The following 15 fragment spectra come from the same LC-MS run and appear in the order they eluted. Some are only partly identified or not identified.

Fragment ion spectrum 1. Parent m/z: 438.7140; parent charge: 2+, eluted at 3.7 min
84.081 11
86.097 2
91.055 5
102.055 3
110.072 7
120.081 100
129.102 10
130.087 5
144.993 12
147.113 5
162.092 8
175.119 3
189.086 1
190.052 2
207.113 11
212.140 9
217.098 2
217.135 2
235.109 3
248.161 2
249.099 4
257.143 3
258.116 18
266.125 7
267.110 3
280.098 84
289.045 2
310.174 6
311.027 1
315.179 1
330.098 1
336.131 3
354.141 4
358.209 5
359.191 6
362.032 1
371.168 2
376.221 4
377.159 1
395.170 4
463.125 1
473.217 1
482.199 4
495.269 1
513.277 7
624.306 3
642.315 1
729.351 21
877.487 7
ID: FSEHQTK
Posterior probability: 99%
Species: Mus musculus
Fragment annotation: Imm-K-NH3 (84.08); Imm-E (102.06); Imm-H (110.07); Imm-F (120.08); y1-H2O (129.10); y1-NH3 (130.09); y1 (147.11); a2 (207.11); b2-H2O (217.10); b2 (235.11); y2 (248.16); int(EH-H2O) (249.10); y4^2+ (257.14); int(HQ) (266.13); int(EH) (267.11); int(SEH-H2O) (336.13); int(SEH) (354.14); y3-H2O (358.21); y3-NH3 (359.19); y3 (376.22); int(EHQ-H2O) (377.16); int(EHQ) (395.17); int(SEHQ) (482.20); y4-H2O (495.27); y4 (513.28); y5-H2O (624.31); y5 (642.32); y6 (729.35)

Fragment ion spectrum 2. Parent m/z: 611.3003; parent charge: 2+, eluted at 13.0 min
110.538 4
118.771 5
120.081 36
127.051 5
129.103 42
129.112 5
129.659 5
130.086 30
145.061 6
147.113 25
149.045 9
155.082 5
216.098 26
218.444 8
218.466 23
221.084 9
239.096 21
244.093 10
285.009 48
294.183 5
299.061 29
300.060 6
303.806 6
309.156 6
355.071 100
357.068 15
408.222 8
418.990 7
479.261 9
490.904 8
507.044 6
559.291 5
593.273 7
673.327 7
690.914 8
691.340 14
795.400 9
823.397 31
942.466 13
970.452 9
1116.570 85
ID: not identified

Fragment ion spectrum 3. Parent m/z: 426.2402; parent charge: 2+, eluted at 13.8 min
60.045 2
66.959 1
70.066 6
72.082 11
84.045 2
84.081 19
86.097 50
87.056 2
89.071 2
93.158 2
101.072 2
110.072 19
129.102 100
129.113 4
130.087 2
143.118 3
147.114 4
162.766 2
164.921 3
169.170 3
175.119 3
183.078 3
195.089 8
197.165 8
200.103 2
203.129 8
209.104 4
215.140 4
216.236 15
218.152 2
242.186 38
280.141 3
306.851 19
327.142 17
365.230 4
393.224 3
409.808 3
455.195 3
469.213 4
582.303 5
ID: none found

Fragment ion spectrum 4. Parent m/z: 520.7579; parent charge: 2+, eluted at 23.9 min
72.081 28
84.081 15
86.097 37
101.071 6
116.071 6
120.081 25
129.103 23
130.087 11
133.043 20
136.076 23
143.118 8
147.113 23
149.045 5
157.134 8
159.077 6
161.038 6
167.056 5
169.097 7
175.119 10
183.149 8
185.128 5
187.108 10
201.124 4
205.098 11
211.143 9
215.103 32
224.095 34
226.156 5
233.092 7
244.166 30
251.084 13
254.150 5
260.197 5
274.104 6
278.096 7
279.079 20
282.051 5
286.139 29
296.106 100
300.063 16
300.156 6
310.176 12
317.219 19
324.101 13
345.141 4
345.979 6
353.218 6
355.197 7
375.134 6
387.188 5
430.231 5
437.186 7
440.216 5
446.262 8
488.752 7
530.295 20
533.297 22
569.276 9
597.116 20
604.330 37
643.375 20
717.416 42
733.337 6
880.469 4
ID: C[+57.0215]YLASEGLK
Posterior probability: 99%
Species: Mus musculus
Fragment annotation: Imm-K-NH3 (84.08); Imm-L/I (86.10); y1-H2O (129.10); y1-NH3 (130.09); a1 (133.04); Imm-Y (136.08); y1 (147.11); int(LA-CO) (157.13); int(AS) (159.08); int(LA) (185.13); y2 (260.20); int(SEG) (274.10); a2 (296.11); int(EGL) (300.16); y3 (317.22); b2 (324.10); int(ASEG) (345.14); int(SEGL) (387.19); b3 (437.19); y4 (446.26); y5 (533.30); y6 (604.33); y7 (717.42); y8 (880.47)

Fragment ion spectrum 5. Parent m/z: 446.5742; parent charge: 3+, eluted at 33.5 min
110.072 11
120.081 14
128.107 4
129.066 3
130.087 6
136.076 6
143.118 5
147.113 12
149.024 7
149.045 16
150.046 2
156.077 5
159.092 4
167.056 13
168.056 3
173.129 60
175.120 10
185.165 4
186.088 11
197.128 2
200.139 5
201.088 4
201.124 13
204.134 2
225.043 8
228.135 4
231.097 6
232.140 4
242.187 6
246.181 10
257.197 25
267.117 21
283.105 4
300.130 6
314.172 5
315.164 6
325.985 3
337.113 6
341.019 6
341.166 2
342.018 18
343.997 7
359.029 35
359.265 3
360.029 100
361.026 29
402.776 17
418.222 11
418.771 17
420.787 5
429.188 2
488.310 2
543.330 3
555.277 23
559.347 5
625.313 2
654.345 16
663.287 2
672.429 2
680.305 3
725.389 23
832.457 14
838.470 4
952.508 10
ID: SIGQNLAVHWGR
Posterior probability: 99%
Species: Mus musculus
Fragment annotation: Imm-H (110.07); Imm-W (159.09); a2 (173.13); y1 (175.12); b2 (201.12); y2 (232.14); int(GQN) (300.13); y3 (418.22); y4 (555.28); y5 (654.35); y6 (725.39); y7 (838.47); y8 (952.51)

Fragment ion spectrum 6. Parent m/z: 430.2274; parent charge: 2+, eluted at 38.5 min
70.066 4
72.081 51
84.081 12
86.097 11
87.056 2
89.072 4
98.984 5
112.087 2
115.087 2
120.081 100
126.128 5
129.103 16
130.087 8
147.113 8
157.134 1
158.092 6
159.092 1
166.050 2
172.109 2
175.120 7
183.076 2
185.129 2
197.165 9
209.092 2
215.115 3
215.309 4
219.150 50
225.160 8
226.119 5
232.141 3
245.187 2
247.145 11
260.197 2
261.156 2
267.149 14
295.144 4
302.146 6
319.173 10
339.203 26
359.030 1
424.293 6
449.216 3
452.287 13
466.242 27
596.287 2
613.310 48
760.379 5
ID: VFFFSGR
Posterior probability: 99%
Species: Mus musculus
Fragment annotation: Imm-V (72.08); Imm-R-NH3 (112.09); Imm-F (120.08); y1-NH3 (158.09); y1 (175.12); y2-NH3 (215.12); a2 (219.15); y2 (232.14); b2 (247.15); int(FF-CO) (267.15); int(FF) (295.14); y3-NH3 (302.15); y3 (319.17); y4-NH3 (449.22); y4 (466.24); y5-NH3 (596.29); y5 (613.31); y6 (760.38)

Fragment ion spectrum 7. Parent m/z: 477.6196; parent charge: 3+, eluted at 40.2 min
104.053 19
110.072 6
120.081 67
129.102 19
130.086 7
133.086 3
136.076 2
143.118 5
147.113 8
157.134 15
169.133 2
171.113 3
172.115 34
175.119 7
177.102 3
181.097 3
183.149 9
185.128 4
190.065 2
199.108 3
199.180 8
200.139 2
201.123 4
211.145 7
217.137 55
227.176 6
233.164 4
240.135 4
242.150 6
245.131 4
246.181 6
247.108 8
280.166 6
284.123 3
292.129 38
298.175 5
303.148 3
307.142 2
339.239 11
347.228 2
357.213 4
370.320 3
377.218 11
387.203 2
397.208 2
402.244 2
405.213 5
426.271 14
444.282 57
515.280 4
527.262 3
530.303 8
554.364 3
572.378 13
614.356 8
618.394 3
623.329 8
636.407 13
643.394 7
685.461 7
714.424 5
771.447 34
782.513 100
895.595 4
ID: MLSGFIPLKPTVK
Posterior probability: 99%
Fragment annotation: Imm-M (104.05); Imm-F (120.08); y1-H2O (129.10); y1-NH3 (130.09); y1 (147.11); int(PT-CO) (171.11); int(PT-H2O) (181.10); int(IP-CO) (183.15); int(PT) (199.11); int(LS) (201.12); int(IP) (211.15); a2 (217.14); b2 (245.13); y2 (246.18); int(PTV-H2O) (280.17); int(SGF) (292.13); int(PTV) (298.18); int(PLK) (339.24); y3 (347.23); int(LSGF) (405.21); y4-H2O (426.27); y4 (444.28); y5-H2O (554.36); y5 (572.38); int(PLKPTV) (636.41); y6 (685.46); y7 (782.51); y8 (895.60)

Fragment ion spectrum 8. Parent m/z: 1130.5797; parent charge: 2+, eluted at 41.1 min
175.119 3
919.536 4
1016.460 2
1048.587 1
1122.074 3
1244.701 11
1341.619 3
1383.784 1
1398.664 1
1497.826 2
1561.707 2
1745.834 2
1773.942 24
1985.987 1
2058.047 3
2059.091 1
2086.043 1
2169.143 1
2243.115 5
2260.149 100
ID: SNGLDC[+57.0215]VNRPVEGYLAVAAVR
Posterior probability: 90%
Species: Mus musculus
Fragment annotation: y1 (175.12); y9 (919.54); b9 (1016.46); y10 (1048.59); p-NH3^2+ (1122.07); y12 (1244.70); b12 (1341.62); y13-NH3 (1383.78); y14-NH3 (1497.83); b14 (1561.71); b16 (1745.83); y16 (1773.94); a20 (2058.05); y19 (2059.09); b20 (2086.04); p (2260.15)

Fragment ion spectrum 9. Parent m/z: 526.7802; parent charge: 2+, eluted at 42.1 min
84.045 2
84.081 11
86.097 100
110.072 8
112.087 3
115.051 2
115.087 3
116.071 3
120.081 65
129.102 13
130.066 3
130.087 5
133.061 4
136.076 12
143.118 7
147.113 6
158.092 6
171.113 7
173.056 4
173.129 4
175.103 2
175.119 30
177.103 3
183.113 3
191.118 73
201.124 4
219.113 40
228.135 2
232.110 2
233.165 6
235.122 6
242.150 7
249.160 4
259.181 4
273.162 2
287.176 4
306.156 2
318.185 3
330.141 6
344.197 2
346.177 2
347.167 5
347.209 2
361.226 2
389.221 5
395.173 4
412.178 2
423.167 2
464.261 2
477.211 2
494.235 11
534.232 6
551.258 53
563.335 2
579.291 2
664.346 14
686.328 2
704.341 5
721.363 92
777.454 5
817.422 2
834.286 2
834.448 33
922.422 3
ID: AFIGLGFGDR
Posterior probability: 99%
Species: Mus musculus
Fragment annotation: Imm-L/I (86.10); Imm-R-NH3 (112.09); Imm-F (120.08); int(IG-CO) (143.12); y1-NH3 (158.09); int(IG) (171.11); int(GD) (173.06); y1 (175.12); a2 (191.12); b2 (219.11); int(GLG) (228.14); int(FIG) (318.19); y3-NH3 (330.14); y3 (347.17); a4 (361.23); b4 (389.22); y4-NH3 (477.21); y4 (494.24); y5-NH3 (534.23); y5 (551.26); y6 (664.35); y7-NH3 (704.34); y7 (721.36); y8-NH3 (817.42); y8 (834.45)

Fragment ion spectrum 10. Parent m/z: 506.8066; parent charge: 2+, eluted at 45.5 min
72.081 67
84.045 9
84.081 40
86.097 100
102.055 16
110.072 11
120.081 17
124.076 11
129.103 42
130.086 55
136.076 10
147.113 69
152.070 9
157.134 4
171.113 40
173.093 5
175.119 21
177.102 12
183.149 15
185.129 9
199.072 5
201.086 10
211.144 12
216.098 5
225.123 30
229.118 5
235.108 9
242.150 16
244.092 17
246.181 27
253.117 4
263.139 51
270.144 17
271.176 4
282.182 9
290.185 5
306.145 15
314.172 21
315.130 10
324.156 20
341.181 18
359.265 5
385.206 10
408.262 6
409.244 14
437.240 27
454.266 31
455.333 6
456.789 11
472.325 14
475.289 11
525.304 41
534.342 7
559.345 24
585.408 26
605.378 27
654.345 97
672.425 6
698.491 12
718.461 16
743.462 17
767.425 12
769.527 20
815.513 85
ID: QLDPSLLVK
Posterior probability: 30%
Other candidates: NEALIALLR (confidence 25%)
The evidence is split between these peptides.
Fragment annotation (first sequence): Imm-V (72.08); Imm-Q-NH3 (84.05); Imm-K-NH3 (84.08); Imm-L/I (86.10); y1-H2O (129.10); y1-NH3 (130.09); y1 (147.11); b2-NH3 (225.12); b2 (242.15); y2 (246.18); y3 (359.27); b6 (654.35); b7 (767.43)
Probable co-eluting peptide: TPPLALVFR/2 at m/z 507.31, with y1 (175.12); b4 (409.24); y4 (534.34); y5 (605.38); y6 (718.46); y7 (815.51)

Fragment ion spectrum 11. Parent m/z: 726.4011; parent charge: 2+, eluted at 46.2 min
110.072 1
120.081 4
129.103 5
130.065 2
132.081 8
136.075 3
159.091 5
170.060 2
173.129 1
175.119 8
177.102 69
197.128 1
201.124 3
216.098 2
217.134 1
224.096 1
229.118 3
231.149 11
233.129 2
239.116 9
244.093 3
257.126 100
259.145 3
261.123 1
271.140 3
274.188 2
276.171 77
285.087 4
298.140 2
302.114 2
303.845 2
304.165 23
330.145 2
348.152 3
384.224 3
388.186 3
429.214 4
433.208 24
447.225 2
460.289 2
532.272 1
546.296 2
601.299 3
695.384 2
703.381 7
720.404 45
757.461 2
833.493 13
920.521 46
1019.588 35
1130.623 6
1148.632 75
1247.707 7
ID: no peptide assigned

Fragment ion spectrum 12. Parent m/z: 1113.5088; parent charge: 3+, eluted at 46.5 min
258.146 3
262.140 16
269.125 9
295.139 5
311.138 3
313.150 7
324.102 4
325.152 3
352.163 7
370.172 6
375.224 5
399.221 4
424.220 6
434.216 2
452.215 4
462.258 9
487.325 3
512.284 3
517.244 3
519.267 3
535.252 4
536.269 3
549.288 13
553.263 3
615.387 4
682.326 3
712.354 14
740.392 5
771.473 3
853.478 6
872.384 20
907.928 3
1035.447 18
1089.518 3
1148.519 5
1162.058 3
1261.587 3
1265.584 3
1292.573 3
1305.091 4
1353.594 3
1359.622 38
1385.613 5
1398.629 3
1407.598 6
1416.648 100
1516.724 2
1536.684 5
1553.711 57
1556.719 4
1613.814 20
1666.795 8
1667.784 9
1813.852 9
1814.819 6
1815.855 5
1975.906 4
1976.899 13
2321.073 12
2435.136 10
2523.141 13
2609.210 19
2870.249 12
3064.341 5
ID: SLGPNTC[+57.0215]SSNGSSLYFIHGPNLYC[+57.0215]YSSIDK
Posterior probability: 99%
Species: Mus musculus
Fragment annotation: b3 (258.15); y2 (262.14); int(GPN) (269.13); int(PNT-H2O) (295.14); int(YF) (311.14); int(PNT) (313.15); int(YC[+57.0215]) (324.10); int(GPNT) (370.17); y3 (375.22); b5-NH3 (452.22); y4 (462.26); y5 (549.29); b6-NH3 (553.26); y6 (712.35); y7 (872.38); y8 (1035.45); y9 (1148.52); y22^2+ (1261.59); y23^2+ (1305.09); y11 (1359.62); y12-H2O (1398.63); y12 (1416.65); y13-NH3 (1536.68); y13 (1553.71); y14 (1666.80); y14 M+1 (1667.78); y15 (1813.85); y16 (1976.90); y20 (2321.07); y21 (2435.14); y23 (2609.21); y25 (2870.25); y27-NH3 (3064.34)

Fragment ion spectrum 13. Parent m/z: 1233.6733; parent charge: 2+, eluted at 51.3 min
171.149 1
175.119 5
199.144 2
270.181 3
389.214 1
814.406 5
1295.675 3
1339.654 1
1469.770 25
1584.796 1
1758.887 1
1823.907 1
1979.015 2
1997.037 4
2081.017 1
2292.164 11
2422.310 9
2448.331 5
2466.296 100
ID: VVAVTPTTLDLSWLRPQAEVDR
Posterior probability: 90%
Fragment annotation: a2 (171.15); y1 (175.12); b2 (199.14); b3 (270.18); y3 (389.21); y7 (814.41); y17 (1997.04)

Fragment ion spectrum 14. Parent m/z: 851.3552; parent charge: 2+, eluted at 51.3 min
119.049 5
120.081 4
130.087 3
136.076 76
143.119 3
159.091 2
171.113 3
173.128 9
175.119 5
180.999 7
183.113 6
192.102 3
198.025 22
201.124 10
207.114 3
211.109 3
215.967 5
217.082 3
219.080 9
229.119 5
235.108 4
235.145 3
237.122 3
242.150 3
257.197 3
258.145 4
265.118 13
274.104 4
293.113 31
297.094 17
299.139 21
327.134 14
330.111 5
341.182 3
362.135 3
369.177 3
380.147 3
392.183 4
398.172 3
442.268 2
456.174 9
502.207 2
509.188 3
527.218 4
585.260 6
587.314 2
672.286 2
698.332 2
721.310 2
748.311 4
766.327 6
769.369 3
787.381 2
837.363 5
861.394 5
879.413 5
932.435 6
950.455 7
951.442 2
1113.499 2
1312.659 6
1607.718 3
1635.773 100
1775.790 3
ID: none found

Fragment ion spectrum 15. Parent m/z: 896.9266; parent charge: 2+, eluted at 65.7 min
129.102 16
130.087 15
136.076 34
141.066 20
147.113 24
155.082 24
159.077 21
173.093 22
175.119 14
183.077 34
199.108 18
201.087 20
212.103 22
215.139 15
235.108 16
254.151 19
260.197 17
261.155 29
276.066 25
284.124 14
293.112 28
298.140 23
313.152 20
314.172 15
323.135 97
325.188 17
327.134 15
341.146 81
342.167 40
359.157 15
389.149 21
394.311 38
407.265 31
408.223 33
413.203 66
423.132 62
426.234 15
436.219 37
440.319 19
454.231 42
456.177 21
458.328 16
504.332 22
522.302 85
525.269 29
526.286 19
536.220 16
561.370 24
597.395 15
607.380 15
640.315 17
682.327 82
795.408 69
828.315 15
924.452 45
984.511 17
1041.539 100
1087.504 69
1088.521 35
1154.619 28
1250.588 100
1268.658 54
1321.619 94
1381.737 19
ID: EAGTLAYYEIC[+57.0215]DFLK
Posterior probability: 99%
Species: Mus musculus
Fragment annotation: y1-H2O (129.10); y1-NH3 (130.09); Imm-Y (136.08); int(GT-H2O) (141.07); y1 (147.11); int(GT) (159.08); a2 (173.09); b2-H2O (183.08); b2 (201.09); int(TL) (215.14); int(AY) (235.11); y2 (260.20); int(C[+57.0215]D) (276.07); int(YE) (293.11); int(YY) (327.13); b4-H2O (341.15); b4 (359.16); int(IC[+57.0215]D) (389.15); y3 (407.27); int(C[+57.0215]DF) (423.13); b5-H2O (454.23); int(YYE) (456.18); b6-H2O (525.27); int(IC[+57.0215]DF) (536.22); y5 (682.33); y6 (795.41); y7 (924.45); y8 (1087.50); y9 (1250.59); y10 (1321.62)

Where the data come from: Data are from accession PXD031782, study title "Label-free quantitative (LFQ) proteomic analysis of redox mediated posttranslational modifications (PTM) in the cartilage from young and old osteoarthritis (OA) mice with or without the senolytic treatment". Derived from Mus musculus. Recorded for this sample: strain: C57BL/6; material: knee joint cartilage; health: osteoarthritis (anterior cruciate ligament transection). For digestion, trypsin was used. Instrument of acquisition: Q Exactive HF.